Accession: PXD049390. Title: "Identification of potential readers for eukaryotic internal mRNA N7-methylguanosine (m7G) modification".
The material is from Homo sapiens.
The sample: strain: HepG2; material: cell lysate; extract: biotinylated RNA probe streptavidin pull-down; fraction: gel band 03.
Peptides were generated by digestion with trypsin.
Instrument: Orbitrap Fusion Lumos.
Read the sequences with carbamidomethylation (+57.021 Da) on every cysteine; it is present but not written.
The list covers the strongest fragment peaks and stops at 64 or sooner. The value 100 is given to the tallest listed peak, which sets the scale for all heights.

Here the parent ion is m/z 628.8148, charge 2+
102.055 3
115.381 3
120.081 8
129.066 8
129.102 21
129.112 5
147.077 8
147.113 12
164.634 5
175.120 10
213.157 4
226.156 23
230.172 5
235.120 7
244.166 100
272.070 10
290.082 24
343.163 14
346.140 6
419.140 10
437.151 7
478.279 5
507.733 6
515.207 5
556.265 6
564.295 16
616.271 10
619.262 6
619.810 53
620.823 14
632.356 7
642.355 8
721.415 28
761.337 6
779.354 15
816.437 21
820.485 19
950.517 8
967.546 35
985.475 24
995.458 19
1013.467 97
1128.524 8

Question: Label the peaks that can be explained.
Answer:
147.113 y1 +K
244.166 y2 +P
478.279 y4 +PH
721.415 y6 +SR
820.485 y7 +V
967.546 y8 +F
564.295 y9^2 +C
290.082 b2 +EC
437.151 b3 +F
779.354 b6 +VSR
1013.467 b8 +PH
129.102 y1-18
226.156 y2-18
950.517 y8-17
272.070 b2-18
419.140 b3-18
761.337 b6-18
995.458 b8-18
102.055 a1
985.475 a8
619.810 precursor-18^2
235.120 internal PH
120.081 imm F

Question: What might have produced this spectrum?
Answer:
1. ECFVSRPHPK, secure, 99%